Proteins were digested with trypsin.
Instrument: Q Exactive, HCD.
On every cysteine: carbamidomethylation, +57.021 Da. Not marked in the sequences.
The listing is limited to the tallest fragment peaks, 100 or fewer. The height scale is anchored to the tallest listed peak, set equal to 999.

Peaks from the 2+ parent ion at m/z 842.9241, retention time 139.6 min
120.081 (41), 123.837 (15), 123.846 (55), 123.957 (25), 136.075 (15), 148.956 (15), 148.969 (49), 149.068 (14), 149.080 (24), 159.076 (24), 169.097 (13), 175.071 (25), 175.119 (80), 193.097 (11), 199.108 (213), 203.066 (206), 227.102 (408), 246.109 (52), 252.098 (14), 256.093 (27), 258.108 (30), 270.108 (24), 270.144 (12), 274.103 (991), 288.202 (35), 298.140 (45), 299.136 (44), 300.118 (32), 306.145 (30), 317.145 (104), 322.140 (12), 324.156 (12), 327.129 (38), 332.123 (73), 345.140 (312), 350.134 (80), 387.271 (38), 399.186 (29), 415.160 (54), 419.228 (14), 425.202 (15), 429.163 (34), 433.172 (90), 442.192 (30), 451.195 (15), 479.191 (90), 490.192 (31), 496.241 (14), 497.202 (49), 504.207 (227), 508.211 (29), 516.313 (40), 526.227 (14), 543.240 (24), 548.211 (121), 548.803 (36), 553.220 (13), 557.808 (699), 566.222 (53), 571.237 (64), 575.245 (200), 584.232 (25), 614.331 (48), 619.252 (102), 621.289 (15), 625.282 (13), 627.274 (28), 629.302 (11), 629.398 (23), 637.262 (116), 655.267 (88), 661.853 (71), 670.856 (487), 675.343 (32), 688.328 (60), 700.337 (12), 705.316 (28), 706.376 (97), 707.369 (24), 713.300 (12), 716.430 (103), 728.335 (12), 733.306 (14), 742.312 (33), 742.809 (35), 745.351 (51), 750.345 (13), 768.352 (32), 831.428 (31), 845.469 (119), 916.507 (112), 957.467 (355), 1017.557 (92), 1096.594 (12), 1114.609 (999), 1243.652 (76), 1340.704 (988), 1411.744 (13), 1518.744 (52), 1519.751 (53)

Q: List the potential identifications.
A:
  SDAAPEPTAESLEVIR [99%]

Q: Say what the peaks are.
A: 175.119 [y1+], 288.202 [y2+], 387.271 [y3+], 516.313 [y4+], 629.398 [y5+], 716.430 [y6+], 845.469 [y7+], 916.507 [y8+], 1017.557 [y9+], 1114.609 [y10+], 557.808 [y10++], 1243.652 [y11+], 1340.704 [y12+], 670.856 [y12++], 1411.744 [y13+], 706.376 [y13++], 203.066 [b2+], 274.103 [b3+], 345.140 [b4+], 442.192 [b5+], 571.237 [b6+], 1096.594 [y10-H2O+], 548.803 [y10-H2O++], 661.853 [y12-H2O++], 256.093 [b3-H2O+], 327.129 [b4-H2O+], 553.220 [b6-H2O+], 175.071 [a2+], 246.109 [a3+], 317.145 [a4+], 543.240 [a6+], 169.097 [int(AP)], 199.108 [int(PT)], 227.102 [int(PE)], 258.108 [int(DAA)], 270.144 [int(PTA)], 298.140 [int(APE)], 306.145 [int(PEP-H2O)], 324.156 [int(PEP)], 399.186 [int(EPTA)], 425.202 [int(PEPT)], 496.241 [int(PEPTA)], 625.282 [int(PEPTAE)]